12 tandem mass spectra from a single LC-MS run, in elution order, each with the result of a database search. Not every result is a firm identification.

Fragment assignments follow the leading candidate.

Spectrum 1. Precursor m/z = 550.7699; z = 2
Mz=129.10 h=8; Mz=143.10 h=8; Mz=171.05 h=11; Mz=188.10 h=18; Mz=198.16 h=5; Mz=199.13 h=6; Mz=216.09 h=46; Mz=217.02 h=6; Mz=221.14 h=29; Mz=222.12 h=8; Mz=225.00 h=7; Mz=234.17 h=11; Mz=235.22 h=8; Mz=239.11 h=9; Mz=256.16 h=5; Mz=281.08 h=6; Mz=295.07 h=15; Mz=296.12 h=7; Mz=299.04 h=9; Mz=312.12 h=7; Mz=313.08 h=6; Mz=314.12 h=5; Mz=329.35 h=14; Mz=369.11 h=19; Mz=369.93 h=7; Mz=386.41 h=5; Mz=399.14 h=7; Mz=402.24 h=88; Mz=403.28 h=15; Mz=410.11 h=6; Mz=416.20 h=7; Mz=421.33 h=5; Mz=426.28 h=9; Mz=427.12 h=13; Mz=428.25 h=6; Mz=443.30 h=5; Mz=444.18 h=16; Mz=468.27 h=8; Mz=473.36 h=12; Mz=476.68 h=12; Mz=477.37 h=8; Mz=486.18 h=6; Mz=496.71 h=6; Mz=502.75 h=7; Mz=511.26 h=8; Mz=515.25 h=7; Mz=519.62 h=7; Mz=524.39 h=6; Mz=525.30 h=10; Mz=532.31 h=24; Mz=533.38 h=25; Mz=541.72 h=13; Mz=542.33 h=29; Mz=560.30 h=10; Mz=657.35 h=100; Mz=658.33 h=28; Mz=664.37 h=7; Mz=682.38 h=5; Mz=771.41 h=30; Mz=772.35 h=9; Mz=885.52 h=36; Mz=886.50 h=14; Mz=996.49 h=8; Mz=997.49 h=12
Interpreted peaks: y4 at 402.24 | y5 +A at 473.36 | y6 +S at 560.30 | y7 +P at 657.35 | y7^2 at 329.35 | y8 +N at 771.41 | y8^2 at 386.41 | y9 +N at 885.52 | y9^2 at 443.30 | b2 +NT at 216.09 | b4 +NN at 444.18 | y1-H2O at 129.10 | b2-H2O at 198.16 | b2-NH3 at 199.13 | b3-H2O at 312.12 | b4-H2O at 426.28 | b4-NH3 at 427.12 | b7-NH3 at 682.38 | a2 at 188.10 | a4 at 416.20 | p-H2O^2 at 541.72 | y4+i at 403.28 | y7+i at 658.33 | y8+i at 772.35 | y9+i at 886.50
Top candidate: NTNNPSAPGTK
Estimated confidence: confident
Organism: Ruminiclostridium cellulolyticum; Precursor neutral mass: 1099.525 Da

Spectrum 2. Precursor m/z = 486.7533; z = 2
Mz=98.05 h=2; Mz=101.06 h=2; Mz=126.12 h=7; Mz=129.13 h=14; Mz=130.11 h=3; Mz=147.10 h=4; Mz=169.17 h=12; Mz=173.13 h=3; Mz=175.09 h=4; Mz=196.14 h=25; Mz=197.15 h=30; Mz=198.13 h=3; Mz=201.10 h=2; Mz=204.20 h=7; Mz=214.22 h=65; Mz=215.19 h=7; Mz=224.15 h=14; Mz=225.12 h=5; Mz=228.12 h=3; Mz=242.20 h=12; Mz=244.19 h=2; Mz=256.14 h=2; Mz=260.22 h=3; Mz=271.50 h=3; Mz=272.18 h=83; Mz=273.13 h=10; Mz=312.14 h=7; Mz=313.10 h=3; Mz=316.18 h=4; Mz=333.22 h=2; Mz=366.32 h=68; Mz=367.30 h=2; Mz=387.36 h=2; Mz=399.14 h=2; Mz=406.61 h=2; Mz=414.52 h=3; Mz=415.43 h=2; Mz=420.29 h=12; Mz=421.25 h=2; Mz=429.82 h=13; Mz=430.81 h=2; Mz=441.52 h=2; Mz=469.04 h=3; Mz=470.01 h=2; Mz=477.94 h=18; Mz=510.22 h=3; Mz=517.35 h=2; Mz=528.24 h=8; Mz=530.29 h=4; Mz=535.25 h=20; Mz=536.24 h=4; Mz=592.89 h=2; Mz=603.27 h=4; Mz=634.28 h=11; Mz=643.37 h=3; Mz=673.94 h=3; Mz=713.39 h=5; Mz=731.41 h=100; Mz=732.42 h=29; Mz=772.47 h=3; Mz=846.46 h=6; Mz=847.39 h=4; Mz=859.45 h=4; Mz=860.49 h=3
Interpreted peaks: y1 +K at 147.10 | y2 +G at 204.20 | y3 +E at 333.22 | y4 +S at 420.29 | y5 +D at 535.25 | y6 +V at 634.28 | y7 +P at 731.41 | y7^2 at 366.32 | b2 +QI at 242.20 | y1-H2O at 129.13 | y3-NH3 at 316.18 | y5-H2O at 517.35 | y7-H2O at 713.39 | b2-H2O at 224.15 | a1 at 101.06 | a2 at 214.22 | p-H2O^2 at 477.94 | y7+i at 732.42
Top candidate: QIPVDSEGK
Estimated confidence: confident
Organism: Ruminiclostridium cellulolyticum; Precursor neutral mass: 971.492 Da

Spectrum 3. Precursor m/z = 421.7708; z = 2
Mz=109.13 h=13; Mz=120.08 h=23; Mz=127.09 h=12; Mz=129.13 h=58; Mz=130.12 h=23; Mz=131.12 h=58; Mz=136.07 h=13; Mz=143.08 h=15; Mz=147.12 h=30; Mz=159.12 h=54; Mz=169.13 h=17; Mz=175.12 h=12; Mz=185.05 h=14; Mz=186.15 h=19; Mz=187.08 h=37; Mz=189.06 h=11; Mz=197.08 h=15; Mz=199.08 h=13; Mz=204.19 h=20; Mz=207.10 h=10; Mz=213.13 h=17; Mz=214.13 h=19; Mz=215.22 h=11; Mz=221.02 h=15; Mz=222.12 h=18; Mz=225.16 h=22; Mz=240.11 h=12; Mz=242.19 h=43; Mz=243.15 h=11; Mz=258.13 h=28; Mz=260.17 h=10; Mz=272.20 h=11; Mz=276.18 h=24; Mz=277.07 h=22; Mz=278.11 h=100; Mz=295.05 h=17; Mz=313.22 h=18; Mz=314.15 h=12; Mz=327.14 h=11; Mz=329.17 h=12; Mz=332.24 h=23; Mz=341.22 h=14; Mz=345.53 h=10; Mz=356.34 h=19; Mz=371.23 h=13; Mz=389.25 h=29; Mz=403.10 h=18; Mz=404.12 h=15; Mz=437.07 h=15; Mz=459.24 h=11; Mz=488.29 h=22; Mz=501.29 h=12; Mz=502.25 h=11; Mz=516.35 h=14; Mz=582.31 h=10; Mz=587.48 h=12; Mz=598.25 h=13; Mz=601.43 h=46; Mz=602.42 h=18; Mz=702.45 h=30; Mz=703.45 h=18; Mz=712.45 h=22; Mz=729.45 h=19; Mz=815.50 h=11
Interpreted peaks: y1 +K at 147.12 | y2 +E at 276.18 | y3 +I at 389.25 | y4 +V at 488.29 | y5 +L at 601.43 | y6 +Q at 729.45 | b2 +IQ at 242.19 | y1-H2O at 129.13 | y2-H2O at 258.13 | y3-H2O at 371.23 | y6-NH3 at 712.45 | b2-NH3 at 225.16 | a2 at 214.13 | y5+i at 602.42
Top candidate: IQLVIEK
Estimated confidence: confident
Organism: Ruminiclostridium cellulolyticum; Precursor neutral mass: 841.527 Da

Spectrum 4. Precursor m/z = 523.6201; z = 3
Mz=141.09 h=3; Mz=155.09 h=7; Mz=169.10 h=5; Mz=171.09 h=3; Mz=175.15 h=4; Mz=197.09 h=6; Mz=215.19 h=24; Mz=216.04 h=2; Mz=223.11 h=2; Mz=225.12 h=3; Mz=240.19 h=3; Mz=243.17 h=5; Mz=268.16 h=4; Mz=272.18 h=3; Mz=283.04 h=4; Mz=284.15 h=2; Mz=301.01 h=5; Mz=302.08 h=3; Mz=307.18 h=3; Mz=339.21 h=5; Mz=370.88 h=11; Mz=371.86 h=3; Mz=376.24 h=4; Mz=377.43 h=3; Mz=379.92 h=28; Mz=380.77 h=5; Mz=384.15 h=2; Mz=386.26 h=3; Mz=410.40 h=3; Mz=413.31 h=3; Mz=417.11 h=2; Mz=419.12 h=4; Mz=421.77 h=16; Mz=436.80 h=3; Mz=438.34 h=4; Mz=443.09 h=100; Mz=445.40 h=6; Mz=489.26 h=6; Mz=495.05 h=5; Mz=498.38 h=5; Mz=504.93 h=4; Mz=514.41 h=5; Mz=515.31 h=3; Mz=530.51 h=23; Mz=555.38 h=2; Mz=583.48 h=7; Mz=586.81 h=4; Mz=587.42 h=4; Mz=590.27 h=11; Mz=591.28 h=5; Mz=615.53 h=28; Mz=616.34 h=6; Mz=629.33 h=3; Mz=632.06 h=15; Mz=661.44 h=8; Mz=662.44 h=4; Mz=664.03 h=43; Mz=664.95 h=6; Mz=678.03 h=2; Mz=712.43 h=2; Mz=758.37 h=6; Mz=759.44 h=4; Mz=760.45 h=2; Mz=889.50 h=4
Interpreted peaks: y1 +R at 175.15 | y2 +P at 272.18 | y3 +N at 386.26 | y4 +K at 514.41 | y5 +D at 629.33 | y7 +LM[Oxidation] at 889.50 | y9^2 +AV at 530.51 | y11^2 +GI at 615.53 | y12^2 +P at 664.03 | y12^3 at 443.09 | b2 +EL at 243.17 | y6-H2O at 758.37 | a2 at 215.19
Top candidate: ELPGIAVLM[Oxidation]DKNPR
Estimated confidence: confident
Organism: Ruminiclostridium cellulolyticum; Precursor neutral mass: 1567.838 Da

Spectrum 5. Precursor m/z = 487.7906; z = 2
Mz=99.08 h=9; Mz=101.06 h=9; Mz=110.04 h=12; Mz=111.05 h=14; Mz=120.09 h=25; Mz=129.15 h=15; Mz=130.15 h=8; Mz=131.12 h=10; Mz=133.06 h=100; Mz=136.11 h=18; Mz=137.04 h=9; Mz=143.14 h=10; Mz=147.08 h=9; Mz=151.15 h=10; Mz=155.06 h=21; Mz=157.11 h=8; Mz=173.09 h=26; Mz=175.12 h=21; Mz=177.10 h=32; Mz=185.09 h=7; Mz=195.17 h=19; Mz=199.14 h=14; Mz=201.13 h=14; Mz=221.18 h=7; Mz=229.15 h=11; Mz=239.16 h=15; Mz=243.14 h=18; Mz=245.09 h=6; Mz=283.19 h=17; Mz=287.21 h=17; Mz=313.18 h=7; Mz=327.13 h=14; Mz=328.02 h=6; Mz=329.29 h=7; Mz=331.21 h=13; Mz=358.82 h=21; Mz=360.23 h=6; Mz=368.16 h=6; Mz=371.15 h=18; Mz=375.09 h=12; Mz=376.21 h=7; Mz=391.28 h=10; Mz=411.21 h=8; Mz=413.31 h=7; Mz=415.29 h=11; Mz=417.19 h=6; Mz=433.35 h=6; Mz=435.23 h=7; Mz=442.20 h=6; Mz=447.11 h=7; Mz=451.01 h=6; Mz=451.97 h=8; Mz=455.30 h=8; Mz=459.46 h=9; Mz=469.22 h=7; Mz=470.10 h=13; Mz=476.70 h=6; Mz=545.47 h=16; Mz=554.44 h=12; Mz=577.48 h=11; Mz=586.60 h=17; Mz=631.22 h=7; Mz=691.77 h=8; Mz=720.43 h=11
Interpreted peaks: none
Top candidate: not identified
Precursor neutral mass: 973.567 Da

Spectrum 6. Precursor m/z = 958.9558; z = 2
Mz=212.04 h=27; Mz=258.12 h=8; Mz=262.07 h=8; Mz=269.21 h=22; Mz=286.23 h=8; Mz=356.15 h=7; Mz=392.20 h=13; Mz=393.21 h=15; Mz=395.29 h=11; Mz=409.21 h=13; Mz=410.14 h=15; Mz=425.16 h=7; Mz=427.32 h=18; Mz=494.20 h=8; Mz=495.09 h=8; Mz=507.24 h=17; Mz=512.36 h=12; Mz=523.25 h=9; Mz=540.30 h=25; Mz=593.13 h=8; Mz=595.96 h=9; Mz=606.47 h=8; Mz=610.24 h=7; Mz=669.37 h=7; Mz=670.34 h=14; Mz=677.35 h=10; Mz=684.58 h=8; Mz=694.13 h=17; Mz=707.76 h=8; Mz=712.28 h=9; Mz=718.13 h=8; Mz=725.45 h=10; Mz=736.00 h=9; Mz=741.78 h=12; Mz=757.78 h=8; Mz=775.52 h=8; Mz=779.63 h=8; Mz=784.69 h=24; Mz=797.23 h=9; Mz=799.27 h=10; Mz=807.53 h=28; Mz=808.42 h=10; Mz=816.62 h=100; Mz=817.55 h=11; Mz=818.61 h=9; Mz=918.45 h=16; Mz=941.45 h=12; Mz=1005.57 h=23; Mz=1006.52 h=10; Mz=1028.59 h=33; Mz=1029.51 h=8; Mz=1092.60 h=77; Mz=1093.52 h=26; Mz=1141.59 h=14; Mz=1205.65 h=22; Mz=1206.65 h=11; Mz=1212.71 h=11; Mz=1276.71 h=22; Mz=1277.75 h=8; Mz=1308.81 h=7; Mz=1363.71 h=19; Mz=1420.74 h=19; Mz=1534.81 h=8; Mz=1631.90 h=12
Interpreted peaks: y3 +M[Oxidation]VK at 393.21 | y4 +N at 507.24 | y5 +Y at 670.34 | y7 +TF at 918.45 | y8 +S at 1005.57 | y9 +S at 1092.60 | y10 +I at 1205.65 | y11 +A at 1276.71 | y12 +S at 1363.71 | y13 +G at 1420.74 | y14 +N at 1534.81 | y15 +P at 1631.90 | y15^2 at 816.62 | b3 +DGL at 286.23 | b8 at 712.28 | a3 at 258.12 | a8 at 684.58 | b9-H2O or y15-H2O^2 at 807.53 | y8+i at 1006.52 | y9+i at 1093.52 | y10+i at 1206.65 | y11+i at 1277.75
Top candidate: DGLPNGSAISSTFYNM[Oxidation]VK
Estimated confidence: confident
Organism: Ruminiclostridium cellulolyticum; Precursor neutral mass: 1915.897 Da

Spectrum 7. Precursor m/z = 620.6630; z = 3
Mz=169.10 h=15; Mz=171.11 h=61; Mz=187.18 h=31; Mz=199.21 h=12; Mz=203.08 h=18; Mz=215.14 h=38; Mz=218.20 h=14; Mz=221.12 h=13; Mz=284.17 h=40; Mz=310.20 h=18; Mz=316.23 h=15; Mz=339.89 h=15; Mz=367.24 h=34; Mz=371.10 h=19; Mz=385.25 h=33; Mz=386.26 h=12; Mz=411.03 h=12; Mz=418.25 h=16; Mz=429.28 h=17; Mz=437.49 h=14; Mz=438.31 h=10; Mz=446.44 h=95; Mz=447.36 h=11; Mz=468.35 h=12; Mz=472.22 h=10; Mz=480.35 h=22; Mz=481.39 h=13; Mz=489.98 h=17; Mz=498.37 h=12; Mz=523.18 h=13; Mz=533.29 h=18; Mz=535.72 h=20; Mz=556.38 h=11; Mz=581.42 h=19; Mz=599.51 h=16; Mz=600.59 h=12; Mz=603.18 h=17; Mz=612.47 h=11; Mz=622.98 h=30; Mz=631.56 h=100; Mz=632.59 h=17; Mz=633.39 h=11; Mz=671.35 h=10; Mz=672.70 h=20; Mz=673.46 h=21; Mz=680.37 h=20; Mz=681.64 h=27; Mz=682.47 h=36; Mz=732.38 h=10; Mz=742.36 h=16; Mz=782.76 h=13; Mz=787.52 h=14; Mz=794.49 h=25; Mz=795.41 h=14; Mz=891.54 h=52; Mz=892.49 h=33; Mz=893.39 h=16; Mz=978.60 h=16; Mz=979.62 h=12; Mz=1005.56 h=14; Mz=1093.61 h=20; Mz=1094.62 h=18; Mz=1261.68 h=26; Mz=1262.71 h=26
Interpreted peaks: y2 +AK at 218.20 | y4 +SI at 418.25 | y5 +D at 533.29 | y6 +F at 680.37 | y7 +N at 794.49 | y8 +P at 891.54 | y8^2 at 446.44 | y9 +S at 978.60 | y9^2 at 489.98 | y10 +D at 1093.61 | y12 +PA at 1261.68 | y12^2 at 631.56 | b2 +AV at 171.11 | b3 +L at 284.17 | b4 +T at 385.25 | b5 +I at 498.37 | b6 +T at 599.51 | b4-H2O at 367.24 | b5-H2O at 480.35 | b6-H2O at 581.42 | b4+i at 386.26 | y7+i at 795.41 | y8+i at 892.49 | y9+i at 979.62 | y10+i at 1094.62 | y12+i at 1262.71
Top candidate: AVLTITPADSPNFDSIAK
Estimated confidence: confident
Organism: Ruminiclostridium cellulolyticum; Precursor neutral mass: 1858.967 Da

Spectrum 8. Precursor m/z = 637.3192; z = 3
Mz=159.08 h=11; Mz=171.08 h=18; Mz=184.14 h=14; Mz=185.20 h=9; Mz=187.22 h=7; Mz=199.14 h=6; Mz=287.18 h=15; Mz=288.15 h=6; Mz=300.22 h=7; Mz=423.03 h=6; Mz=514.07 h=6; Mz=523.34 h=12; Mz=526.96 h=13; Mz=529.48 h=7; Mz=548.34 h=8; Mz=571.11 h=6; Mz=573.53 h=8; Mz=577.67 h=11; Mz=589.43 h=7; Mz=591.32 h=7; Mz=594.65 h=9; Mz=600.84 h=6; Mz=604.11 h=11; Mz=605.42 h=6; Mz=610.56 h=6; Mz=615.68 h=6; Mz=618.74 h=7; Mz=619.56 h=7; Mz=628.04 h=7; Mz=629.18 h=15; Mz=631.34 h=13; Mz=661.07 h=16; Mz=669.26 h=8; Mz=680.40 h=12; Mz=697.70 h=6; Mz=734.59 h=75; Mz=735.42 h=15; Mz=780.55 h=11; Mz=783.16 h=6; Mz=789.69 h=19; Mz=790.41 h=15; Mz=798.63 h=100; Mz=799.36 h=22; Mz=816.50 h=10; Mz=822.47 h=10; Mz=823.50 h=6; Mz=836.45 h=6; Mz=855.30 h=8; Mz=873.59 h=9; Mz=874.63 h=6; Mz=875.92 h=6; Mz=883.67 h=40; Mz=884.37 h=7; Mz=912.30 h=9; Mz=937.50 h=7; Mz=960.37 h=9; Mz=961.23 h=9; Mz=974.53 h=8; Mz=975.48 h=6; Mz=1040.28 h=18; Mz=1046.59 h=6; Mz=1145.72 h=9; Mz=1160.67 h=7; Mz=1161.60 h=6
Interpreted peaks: y5 at 523.34 | y8 +ADI at 822.47 | y9 +D at 937.50 | y11^2 +RI at 604.11 | y12^2 +N at 661.07 | y13^2 +F at 734.59 | y14^2 +Q at 798.63 | y15^2 +L at 855.30 | y16^2 +G at 883.67 | b3-H2O at 184.14 | b17-H2O^2 at 873.59 | a4 at 287.18 | p-H2O^3 at 631.34 | y8+i at 823.50
Top candidate: GSGLQFNRIDADISASMK
Estimated confidence: confident
Organism: Ruminiclostridium cellulolyticum; Precursor neutral mass: 1908.936 Da

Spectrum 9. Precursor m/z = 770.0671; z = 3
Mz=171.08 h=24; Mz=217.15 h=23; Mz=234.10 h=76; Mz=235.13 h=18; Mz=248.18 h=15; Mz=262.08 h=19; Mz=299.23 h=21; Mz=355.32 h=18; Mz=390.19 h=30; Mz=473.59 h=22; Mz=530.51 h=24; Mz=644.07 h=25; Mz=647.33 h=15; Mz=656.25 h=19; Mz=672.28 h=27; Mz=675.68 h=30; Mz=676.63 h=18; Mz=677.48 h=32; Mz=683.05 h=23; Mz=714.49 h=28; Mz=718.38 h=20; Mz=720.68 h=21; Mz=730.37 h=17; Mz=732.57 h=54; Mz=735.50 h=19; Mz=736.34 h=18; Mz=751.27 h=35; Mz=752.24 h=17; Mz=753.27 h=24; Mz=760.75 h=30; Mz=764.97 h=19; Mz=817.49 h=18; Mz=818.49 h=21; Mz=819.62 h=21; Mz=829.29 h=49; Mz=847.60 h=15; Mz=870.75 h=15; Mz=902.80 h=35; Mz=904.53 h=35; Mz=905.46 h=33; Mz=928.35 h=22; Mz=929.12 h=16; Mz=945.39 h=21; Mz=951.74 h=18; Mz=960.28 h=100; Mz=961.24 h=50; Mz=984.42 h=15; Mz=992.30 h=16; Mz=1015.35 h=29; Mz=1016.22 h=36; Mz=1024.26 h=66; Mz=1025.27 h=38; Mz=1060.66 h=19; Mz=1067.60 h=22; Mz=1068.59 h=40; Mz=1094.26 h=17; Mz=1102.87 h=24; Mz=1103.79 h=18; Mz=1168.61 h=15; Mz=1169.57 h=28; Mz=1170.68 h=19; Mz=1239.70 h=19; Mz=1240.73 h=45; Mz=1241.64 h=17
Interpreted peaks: y2 +TK at 248.18 | y8 at 817.49 | y9 +K at 945.39 | y10 +D at 1060.66 | y12^2 +LI at 644.07 | y14^2 +TL at 751.27 | y16^2 +GV at 829.29 | y17^2 +M[Oxidation] at 902.80 | y18^2 +D at 960.28 | y19^2 +Q at 1024.26 | b2 +NF at 262.08 | b3 +Q at 390.19 | y6-NH3 at 672.28 | a2 at 234.10
Top candidate: NFQDM[Oxidation]GVTLLIDKGAINDVTK
Estimated confidence: confident
Organism: Ruminiclostridium cellulolyticum; Precursor neutral mass: 2307.179 Da

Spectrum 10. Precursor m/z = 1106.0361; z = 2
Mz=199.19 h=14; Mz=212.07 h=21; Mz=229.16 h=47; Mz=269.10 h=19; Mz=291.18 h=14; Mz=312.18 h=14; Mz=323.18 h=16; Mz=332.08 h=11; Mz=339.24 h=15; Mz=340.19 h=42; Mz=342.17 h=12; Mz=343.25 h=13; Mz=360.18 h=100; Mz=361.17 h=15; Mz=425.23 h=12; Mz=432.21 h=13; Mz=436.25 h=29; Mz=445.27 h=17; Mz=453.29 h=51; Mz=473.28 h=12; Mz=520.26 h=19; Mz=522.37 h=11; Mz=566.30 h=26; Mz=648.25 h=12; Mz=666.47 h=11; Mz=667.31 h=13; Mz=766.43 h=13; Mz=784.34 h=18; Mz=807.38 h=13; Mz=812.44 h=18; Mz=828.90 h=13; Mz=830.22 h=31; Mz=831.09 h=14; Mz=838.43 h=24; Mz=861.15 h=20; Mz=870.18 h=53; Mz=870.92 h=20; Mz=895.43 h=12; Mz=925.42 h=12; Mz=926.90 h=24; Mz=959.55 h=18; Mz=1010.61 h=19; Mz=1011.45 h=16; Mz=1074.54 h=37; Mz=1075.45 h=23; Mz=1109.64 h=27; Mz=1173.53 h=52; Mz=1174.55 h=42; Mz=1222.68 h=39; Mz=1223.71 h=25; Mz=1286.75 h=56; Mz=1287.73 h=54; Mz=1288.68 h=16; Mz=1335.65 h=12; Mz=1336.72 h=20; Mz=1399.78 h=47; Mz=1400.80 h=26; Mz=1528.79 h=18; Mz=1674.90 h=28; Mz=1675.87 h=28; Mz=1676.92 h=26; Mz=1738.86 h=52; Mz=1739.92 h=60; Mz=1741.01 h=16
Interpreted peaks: y3 +SGK at 291.18 | y5 +QT at 520.26 | y7 +YM[Oxidation] at 830.22 | y8 +E at 959.55 | y9 +D at 1074.54 | y10 +V at 1173.53 | y11 +I at 1286.75 | y12 +I at 1399.78 | y16 at 1738.86 | y16^2 at 870.18 | b2 +LD at 229.16 | b3 +M at 360.18 | b4 +L at 473.28 | b8 at 812.44 | b9 +I at 925.42 | b3-H2O at 342.17 | b6-H2O at 666.47 | b15-NH3 at 1674.90 | a3 at 332.08 | a4 at 445.27 | a8 at 784.34 | a10 at 1010.61 | a11 at 1109.64 | y6 or b6-NH3 at 667.31 | b3+i at 361.17 | y7+i at 831.09 | y9+i at 1075.45 | y10+i at 1174.55 | y11+i at 1287.73 | y12+i at 1400.80 | b15-NH3+i at 1675.87 | y16+i at 1739.92
Top candidate: LDMLPNGAIIVDEYM[Oxidation]QTSGK
Estimated confidence: confident
Organism: Ruminiclostridium cellulolyticum; Precursor neutral mass: 2210.058 Da

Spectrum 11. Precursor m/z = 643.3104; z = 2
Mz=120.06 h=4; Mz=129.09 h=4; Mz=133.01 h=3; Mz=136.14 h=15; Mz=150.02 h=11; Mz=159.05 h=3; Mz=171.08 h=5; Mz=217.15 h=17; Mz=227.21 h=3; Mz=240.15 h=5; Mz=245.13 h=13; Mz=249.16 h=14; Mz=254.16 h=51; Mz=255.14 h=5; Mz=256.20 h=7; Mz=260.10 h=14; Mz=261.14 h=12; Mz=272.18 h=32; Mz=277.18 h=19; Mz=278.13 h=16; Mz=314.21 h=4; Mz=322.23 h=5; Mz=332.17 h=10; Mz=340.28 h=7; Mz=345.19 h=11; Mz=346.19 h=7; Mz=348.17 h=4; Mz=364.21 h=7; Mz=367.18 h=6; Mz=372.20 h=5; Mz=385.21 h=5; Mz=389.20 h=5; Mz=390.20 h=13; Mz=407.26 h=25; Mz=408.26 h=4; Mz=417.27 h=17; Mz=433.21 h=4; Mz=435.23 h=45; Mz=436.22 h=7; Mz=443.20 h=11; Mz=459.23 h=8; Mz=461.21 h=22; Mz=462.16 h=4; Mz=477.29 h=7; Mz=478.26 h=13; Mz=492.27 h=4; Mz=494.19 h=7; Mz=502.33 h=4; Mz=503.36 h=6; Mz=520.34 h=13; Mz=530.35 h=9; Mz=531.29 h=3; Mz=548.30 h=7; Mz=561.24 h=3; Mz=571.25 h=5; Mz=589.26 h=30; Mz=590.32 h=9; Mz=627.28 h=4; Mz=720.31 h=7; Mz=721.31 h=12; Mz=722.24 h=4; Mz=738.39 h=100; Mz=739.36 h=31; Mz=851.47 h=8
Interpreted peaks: none
Top candidate: unassigned
Precursor neutral mass: 1284.606 Da

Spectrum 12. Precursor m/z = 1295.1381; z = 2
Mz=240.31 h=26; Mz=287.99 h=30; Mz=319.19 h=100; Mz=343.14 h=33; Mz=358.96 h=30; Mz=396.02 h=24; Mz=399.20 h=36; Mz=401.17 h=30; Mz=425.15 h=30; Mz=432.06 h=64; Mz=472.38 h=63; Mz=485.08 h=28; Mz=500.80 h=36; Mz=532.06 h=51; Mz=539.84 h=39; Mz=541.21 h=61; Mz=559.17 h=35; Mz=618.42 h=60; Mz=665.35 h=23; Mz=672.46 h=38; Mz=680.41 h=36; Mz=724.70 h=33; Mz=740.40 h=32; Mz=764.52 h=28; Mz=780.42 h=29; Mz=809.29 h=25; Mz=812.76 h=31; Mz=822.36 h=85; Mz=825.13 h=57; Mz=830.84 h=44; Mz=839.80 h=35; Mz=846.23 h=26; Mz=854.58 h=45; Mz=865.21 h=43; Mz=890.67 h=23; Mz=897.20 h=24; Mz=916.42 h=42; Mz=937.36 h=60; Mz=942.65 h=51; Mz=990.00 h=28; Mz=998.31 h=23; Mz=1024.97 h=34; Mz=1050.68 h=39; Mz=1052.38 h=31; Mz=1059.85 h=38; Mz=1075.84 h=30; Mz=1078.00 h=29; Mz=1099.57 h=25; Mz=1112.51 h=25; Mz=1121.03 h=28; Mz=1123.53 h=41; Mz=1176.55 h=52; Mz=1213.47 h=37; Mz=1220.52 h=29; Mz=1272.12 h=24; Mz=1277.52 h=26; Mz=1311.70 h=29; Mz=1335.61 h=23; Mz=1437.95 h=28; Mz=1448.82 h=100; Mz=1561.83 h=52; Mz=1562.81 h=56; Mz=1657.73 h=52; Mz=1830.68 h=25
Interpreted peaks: y3 +GDK at 319.19 | y4 +I at 432.06 | y6 +SV at 618.42 | y8 +GM[Oxidation] at 822.36 | y9 +D at 937.36 | y10 +L at 1050.68 | y12 +GL at 1220.52 | y14 +NN at 1448.82 | y15 +L at 1561.83 | y21^2 at 1059.85 | b5 at 472.38 | b7 +IS at 672.46 | b10-H2O at 897.20 | b12-H2O at 1123.53 | y15+i at 1562.81
Top candidate: AIDDGISAGDILNNGLLDGM[Oxidation]SVIGDK
Estimated confidence: probable
Organism: Ruminiclostridium cellulolyticum; Precursor neutral mass: 2588.262 Da

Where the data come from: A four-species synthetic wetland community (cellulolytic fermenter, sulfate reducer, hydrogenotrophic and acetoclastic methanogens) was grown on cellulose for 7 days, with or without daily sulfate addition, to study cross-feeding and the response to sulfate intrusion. Recorded for this sample: organism: Ruminiclostridium cellulolyticum + Desulfovibrio vulgaris + Methanospirillum hungatei + Methanosaeta concilii; strain: H10 + Hildenborough + JF-1 + GP6; material: cells (quad-culture cell pellet); medium: modified VM medium with 10 g/L cellulose. Digestion of the proteins employed trypsin. The instrument in this experiment was LTQ Orbitrap Elite; ions were fragmented by HCD. Low-resolution MS/MS; allow 0.5 m/z on fragment masses.